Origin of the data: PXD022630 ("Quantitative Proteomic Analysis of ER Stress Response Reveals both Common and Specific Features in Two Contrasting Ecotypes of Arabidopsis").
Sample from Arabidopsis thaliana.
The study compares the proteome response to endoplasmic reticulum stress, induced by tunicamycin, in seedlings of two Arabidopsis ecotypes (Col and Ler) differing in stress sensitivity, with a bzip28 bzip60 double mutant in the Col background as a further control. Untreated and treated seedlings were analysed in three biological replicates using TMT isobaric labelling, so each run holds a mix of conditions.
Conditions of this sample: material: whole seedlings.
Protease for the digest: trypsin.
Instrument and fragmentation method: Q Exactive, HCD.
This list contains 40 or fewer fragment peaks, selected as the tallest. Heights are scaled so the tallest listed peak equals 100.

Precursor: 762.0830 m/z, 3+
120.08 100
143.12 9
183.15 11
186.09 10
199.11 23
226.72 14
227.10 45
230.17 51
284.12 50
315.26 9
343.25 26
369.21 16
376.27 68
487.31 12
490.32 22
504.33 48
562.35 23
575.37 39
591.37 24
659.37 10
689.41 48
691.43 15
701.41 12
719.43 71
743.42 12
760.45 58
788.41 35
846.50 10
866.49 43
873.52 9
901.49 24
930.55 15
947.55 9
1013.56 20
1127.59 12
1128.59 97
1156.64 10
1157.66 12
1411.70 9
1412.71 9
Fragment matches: 376.27 y1 +K[TMT6plex]; 504.33 y2 +Q; 575.37 y3 +A; 689.41 y4 +N; 760.45 y5 +A; 930.55 y7 +GI; 1156.64 y9 +PE; 343.25 b1 +[TMT6plex]-I; 490.32 b2 +F; 591.37 b3 +T; 719.43 b4 +Q; 866.49 b5 +F; 1013.56 b6 +F; 1128.59 b7 +D; 1411.70 b10 +PEG; 487.31 y2-NH3; 743.42 y5-NH3; 701.41 b4-H2O; 315.26 a1; 691.43 a4; 186.09 int AN; 199.11 int PE-CO; 227.10 int PE; 284.12 int PEG; 120.08 Imm-F; 230.17 cleaved tag; 1157.66 y9 isotope; 1412.71 b10 isotope
Leading candidate: [TMT6plex]-IFTQFFDPEGIANAQK[TMT6plex], probability 0.99
PTMs: a TMT 6/10/11-plex tag on the N-terminus and a TMT 6/10/11-plex tag on K16; Elemental formula: C101[13C]8H164N22[15N]2O29; Calculated monoisotopic mass: 2283.2305 Da; Precursor mass error: -1.5 ppm; Explained intensity: 84%; Bond coverage: 14 of 15; Neutral mass: 2283.227 Da; Residues whose order the peaks leave open: P8-E9
Likely co-fragmented peptide: [TMT6plex]-APNFELPEPLTGNLWK[TMT6plex], charge 3, m/z 762.10; its peaks: 562.35 y2; 659.37 b4; 788.41 b5; 846.50 y5; 901.49 b6; 947.55 y6; 1127.59 b8